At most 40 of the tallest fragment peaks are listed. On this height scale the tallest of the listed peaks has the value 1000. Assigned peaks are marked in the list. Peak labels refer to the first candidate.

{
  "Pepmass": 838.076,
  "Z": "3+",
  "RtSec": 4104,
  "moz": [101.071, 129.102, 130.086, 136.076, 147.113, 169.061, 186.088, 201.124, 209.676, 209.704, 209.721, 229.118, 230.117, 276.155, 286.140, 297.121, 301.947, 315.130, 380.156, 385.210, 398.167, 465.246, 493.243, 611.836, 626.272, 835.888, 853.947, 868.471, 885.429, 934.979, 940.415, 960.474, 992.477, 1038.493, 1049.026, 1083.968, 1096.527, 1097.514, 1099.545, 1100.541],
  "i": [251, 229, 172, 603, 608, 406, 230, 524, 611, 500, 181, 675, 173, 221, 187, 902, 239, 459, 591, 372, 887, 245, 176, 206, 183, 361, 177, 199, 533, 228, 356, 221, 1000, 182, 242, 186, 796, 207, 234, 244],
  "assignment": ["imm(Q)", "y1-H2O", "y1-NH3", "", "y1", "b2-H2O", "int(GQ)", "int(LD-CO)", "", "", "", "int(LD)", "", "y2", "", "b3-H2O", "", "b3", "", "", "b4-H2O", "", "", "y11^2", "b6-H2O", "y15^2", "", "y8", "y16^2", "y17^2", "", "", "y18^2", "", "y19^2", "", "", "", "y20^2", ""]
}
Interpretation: EGQTLDVVEDGM(ox)PEKGPPEVLEK 90%
Calculated mass: 2511.2051 Da
Share of listed intensity explained: 58%
Bonds covered: 10 of 22

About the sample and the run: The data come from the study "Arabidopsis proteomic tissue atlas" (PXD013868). organism=Arabidopsis thaliana. The sample: strain: Columbia-0; genotype: wild type. Cleavage enzyme: trypsin. Which instrument and fragmentation? Q Exactive HF and HCD.